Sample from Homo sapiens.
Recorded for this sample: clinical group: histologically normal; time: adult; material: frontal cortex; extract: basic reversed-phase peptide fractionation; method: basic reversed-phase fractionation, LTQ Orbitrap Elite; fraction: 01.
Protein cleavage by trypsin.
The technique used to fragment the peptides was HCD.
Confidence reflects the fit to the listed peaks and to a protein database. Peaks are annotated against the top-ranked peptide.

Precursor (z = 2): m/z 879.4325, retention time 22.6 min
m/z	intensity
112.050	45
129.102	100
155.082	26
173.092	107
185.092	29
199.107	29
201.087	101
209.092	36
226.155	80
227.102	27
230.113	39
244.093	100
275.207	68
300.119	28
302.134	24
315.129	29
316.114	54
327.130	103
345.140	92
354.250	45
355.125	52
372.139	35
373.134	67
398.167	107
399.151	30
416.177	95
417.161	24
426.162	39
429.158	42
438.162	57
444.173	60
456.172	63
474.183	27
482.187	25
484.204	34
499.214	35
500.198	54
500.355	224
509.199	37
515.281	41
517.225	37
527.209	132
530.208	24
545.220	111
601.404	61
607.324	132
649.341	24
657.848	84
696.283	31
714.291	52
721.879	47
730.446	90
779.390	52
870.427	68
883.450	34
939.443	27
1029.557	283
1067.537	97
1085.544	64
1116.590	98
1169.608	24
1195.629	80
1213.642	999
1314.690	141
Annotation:
mz,ion
275.21,y2+ +KK
500.36,y4+ +PK
601.40,y5+ +T
730.45,y6+ +E
1029.56,y9+ +PSN(deam)
515.28,y9++
1116.59,y10+ +S
1213.64,y11+ +P
607.32,y11++
1314.69,y12+ +T
657.85,y12++
721.88,y14++ +GA
779.39,y15++ +D
201.09,b2+ +AE
316.11,b3+ +D
373.13,b4+ +G
444.17,b5+ +A
545.22,b6+ +T
129.10,y1-H2O+
1195.63,y11-H2O+
649.34,y12-NH3++
355.13,b4-H2O+
426.16,b5-H2O+
527.21,b6-H2O+
173.09,a2+
345.14,a4+
416.18,a5+
517.23,a6+
870.43,precursor-H2O++
185.09,int. PS
199.11,int. TP
226.16,int. PK
230.11,int. GAT
244.09,int. DGA
300.12,int. PSN(deam)
354.25,int. PKK
429.16,int. PSN(deam)E
484.20,int. PSPSN(deam)
530.21,int. PSN(deam)ET
Match: AEDGATPSPSN(deam)ETPKKK
Reliability: 0.99
Modifications: deamidation on N11
Chemical formula: C73H120N20O30
Error: +1.4 ppm
Bond coverage: 11 of 16
Source protein: Myristoylated alanine-rich C-kinase substrate (MARCKS, P29966)
Protein positions: 138-154
Species: Homo sapiens
Residues the ladder does not order: A1-E2, P9-N11, P14-K15